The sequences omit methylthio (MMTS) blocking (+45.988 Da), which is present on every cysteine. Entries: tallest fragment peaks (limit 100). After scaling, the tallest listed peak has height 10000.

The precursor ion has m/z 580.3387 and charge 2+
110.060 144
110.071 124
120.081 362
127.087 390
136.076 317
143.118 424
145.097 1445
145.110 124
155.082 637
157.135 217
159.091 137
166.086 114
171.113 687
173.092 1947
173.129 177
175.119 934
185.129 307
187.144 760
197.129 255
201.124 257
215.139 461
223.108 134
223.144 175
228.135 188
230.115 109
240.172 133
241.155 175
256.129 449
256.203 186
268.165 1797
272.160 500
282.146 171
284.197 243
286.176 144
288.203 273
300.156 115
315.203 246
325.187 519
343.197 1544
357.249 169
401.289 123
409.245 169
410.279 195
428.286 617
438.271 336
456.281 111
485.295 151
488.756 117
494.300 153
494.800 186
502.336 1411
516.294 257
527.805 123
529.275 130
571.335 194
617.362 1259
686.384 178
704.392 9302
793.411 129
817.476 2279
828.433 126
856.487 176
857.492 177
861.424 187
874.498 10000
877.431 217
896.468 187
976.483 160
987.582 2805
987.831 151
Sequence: ATLGISDTLIR, 0.99
Mods: none
Elemental formula: C50H90N14O17
Calculated mass: 1158.6608 Da
Intensity explained: 87%
Backbone bonds with an ion: 9 of 10
From protein: Cystathionine gamma-lyase (Cth, P18757)
Position in protein: 364-374
Measured neutral mass: 1158.663 Da
Matched peaks: y1 (175.119), y2 (288.203), y3 (401.289), y4 (502.336), y5 (617.362), y6 (704.392), y7 (817.476), y7^2 (409.245), y8 (874.498), y9 (987.582), y9^2 (494.300), b2 (173.092), b3 (286.176), b4 (343.197), b5 (456.281), y6-H2O (686.384), y8-H2O (856.487), y9-H2O^2 (485.295), b2-H2O (155.082), b3-H2O (268.165), b4-H2O (325.187), b5-H2O (438.271), a2 (145.097), a4 (315.203), a5 (428.286), precursor-H2O^2 (571.335), internal LG-CO (143.118), internal LG (171.113), internal IS-CO (173.129), internal TL-CO (187.144), internal TL-H2O (197.129), internal IS (201.124), internal TL (215.139), internal TLG (272.160), internal LGI (284.197), y9^2 13C (494.800), y8-H2O 13C (857.492)

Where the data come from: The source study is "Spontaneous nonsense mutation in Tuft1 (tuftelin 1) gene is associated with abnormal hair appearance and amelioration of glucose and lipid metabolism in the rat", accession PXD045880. Species of origin: Rattus norvegicus. Sample details: strain: BXH6 recombinant inbred; material: liver; genotype: Tuft1 nonsense mutant. Peptides were generated by digestion with trypsin. Recorded with HCD fragmentation (instrument: Orbitrap Exploris 480).